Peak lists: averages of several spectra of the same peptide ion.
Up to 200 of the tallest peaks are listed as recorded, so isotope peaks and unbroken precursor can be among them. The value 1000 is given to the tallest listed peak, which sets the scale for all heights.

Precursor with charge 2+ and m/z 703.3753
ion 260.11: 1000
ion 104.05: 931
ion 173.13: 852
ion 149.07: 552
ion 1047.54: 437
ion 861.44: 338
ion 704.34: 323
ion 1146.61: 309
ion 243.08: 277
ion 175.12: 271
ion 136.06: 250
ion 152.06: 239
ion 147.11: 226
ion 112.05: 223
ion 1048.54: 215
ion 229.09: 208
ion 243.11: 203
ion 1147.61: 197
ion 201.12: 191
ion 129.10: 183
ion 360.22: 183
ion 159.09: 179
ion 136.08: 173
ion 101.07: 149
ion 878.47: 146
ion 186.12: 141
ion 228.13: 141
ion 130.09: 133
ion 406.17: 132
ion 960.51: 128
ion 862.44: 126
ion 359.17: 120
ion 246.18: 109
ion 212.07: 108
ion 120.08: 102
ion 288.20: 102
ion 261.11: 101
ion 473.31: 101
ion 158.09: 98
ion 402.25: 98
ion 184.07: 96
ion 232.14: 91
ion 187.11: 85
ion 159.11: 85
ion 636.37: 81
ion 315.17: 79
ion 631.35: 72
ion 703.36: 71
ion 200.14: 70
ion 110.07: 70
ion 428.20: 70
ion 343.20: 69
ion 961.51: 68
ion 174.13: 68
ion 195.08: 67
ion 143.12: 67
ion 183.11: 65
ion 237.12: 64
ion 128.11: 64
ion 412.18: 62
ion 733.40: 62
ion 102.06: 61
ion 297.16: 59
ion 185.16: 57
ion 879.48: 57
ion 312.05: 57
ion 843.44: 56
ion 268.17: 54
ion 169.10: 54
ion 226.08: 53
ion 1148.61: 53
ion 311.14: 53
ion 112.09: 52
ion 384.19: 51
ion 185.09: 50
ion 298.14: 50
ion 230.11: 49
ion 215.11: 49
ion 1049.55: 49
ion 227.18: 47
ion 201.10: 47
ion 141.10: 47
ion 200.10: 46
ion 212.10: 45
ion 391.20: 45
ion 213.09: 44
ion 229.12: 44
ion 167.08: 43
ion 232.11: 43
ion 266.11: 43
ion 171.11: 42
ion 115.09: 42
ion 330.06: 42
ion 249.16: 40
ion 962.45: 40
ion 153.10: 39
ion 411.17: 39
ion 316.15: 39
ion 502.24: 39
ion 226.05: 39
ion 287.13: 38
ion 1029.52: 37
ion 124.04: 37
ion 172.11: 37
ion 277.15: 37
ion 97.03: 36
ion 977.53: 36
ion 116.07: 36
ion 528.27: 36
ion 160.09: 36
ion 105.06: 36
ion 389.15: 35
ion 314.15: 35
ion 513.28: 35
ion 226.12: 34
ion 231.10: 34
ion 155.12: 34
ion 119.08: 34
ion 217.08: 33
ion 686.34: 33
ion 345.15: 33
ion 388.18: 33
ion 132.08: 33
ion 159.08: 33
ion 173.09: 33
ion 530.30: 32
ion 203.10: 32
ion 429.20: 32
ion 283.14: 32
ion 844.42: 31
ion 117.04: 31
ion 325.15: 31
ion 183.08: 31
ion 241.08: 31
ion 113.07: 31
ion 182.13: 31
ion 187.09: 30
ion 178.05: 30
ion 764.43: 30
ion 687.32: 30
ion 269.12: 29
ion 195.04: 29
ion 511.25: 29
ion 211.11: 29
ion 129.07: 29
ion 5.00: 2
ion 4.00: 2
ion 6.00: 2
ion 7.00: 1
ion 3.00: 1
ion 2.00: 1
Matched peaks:
mz,ion
147.11,y1 +K
246.18,y2 +V
360.22,y3 +N
473.31,y4 +I
636.37,y5 +Y
764.43,y6 +Q
878.47,y7 +N
977.53,y8 +V
201.12,b2 +SI
315.17,b3 +N
429.20,b4 +N
528.27,b5 +V
129.10,y1-H2O
130.09,y1-NH3
343.20,y3-NH3
861.44,y7-NH3
960.51,y8-NH3
183.11,b2-H2O
297.16,b3-H2O
298.14,b3-NH3
412.18,b4-NH3
511.25,b5-NH3
173.13,a2
391.20,YIN internal
406.17,NQY internal
101.07,Imm-Q
136.08,Imm-Y
174.13,a2 isotope
862.44,y7-NH3 isotope
879.48,y7 isotope
961.51,y8-NH3 isotope
Sequence: SINNVNQYINVK
Est. probability: 0.99
Mods: none
Elemental formula: C61H100N18O20
Monoisotopic mass: 1404.7361 Da
Cleavages seen: 10 of 11

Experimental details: The sample was taken from Escherichia coli. Fragmentation | HCD.